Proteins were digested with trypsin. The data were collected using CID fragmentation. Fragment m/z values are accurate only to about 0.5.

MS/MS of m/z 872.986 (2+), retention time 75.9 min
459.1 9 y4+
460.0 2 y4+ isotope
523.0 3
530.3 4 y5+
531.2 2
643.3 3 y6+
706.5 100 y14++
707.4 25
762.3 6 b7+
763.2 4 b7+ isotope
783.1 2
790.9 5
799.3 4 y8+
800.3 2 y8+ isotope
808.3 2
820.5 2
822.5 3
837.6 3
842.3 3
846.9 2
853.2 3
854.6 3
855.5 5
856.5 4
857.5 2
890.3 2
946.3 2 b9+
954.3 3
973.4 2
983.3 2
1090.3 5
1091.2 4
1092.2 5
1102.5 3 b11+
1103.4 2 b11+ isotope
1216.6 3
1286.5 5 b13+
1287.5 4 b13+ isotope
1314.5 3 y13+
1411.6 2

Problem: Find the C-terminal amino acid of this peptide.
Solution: It is lysine (K).

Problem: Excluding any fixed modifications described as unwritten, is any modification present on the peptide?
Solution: No, none to report.

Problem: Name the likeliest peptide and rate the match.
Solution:
1. YGLPPSFLAGVLAPSQK, high, 99%

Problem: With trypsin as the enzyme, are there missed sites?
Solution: No missed sites.